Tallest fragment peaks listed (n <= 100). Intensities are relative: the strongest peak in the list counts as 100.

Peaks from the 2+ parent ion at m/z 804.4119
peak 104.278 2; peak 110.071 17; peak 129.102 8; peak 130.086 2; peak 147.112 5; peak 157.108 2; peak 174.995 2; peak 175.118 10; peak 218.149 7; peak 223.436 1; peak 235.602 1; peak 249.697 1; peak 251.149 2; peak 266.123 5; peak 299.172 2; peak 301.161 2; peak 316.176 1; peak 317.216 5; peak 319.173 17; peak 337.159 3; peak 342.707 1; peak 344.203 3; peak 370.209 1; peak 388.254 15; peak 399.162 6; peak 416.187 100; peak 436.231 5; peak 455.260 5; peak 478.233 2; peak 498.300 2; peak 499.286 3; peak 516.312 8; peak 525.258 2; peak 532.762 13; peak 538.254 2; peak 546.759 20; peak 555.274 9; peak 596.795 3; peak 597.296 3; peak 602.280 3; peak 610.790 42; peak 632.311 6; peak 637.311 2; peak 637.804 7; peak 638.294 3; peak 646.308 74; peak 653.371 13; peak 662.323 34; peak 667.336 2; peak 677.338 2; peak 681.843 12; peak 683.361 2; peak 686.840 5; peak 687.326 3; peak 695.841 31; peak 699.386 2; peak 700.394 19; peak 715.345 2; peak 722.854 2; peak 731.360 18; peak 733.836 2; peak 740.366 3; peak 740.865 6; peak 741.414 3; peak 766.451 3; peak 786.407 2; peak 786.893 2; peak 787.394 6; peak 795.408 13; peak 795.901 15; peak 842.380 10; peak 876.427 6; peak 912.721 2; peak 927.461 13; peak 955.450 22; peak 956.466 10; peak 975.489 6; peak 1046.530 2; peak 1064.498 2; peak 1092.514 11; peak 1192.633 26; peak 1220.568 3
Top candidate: RGSN[+0.9840]TTSHLHQAVAK 0.99
PTMs: deamidation on N4
Chemical formula: C66H110N24O23
Precursor mass error: -5.2 ppm
Protein: Cytochrome b-c1 complex subunit 2, mitochondrial (UQCRC2, P22695)
Position in protein: 301-315
Neutral mass: 1606.809 Da
Peak labels: Imm-H (110.071), y1-H2O (129.102), y1-NH3 (130.086), y1 (147.112), y2 (218.149), int HL (251.149), int HQ (266.123), int QAV (299.172), b3 (301.161), y3 (317.216), int HQA (337.159), int QAVA (370.209), y4 (388.254), b4-NH3 (399.162), b4 (416.187), int HQAV (436.231), b9++ (478.233), y5-NH3 (499.286), y5 (516.312), b10++ (546.759), b11-NH3++ (602.280), b11++ (610.790), b12++ (646.308), y6 (653.371), b13-H2O++ (686.840), b13-NH3++ (687.326), b13++ (695.841), b14-NH3++ (722.854), b14++ (731.360), y7 (766.451), precursor-H2O++ (795.408), precursor-NH3++ (795.901), b8 (842.380), a9 (927.461), b9 (955.450), b10 (1092.514), y11 (1192.633), b11 (1220.568)

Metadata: Source species: Homo sapiens. Recorded for this sample: run type: fraction series; strain: MHCC97H; material: cells; health: hepatocellular carcinoma; method: Q Exactive, data-dependent LC-MS/MS. Fragmentation method: HCD.